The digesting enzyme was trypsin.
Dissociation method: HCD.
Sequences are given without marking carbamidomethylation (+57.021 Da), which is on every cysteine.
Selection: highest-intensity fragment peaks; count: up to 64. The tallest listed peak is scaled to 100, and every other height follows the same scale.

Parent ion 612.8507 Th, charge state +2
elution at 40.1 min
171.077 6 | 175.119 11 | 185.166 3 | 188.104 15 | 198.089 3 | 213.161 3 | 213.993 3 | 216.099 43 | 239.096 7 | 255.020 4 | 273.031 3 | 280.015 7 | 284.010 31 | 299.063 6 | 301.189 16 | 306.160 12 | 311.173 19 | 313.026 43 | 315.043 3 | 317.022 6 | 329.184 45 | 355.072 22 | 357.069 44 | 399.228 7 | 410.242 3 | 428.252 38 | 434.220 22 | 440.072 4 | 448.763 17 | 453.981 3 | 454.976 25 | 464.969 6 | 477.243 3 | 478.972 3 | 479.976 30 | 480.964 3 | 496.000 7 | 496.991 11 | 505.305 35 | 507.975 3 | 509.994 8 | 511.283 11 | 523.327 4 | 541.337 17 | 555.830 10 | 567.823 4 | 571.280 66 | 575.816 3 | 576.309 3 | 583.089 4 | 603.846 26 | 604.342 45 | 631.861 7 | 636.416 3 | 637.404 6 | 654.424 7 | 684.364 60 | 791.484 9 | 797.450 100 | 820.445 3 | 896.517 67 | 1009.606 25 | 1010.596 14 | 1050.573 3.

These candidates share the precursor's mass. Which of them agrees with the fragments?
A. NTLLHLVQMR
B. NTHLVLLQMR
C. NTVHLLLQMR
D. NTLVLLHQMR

Candidate D. A count of matched b and y ions gives 12 for A, 9 for B, 9 for C and 19 for D.

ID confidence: secure
Ion assignments: [(175.119, "y1"), (306.160, "y2"), (434.220, "y3"), (571.280, "y4"), (684.364, "y5"), (797.450, "y6"), (399.228, "y6^2"), (896.517, "y7"), (448.763, "y7^2"), (1009.606, "y8"), (505.305, "y8^2"), (555.830, "y9^2"), (216.099, "b2"), (329.184, "b3"), (428.252, "b4"), (541.337, "b5"), (654.424, "b6"), (791.484, "b7"), (1050.573, "b9"), (198.089, "b2-H2O"), (311.173, "b3-H2O"), (410.242, "b4-H2O"), (523.327, "b5-H2O"), (636.416, "b6-H2O"), (188.104, "a2"), (301.189, "a3"), (603.846, "precursor-H2O^2"), (604.342, "precursor-NH3^2"), (185.166, "int. LV-CO"), (213.161, "int. LV")]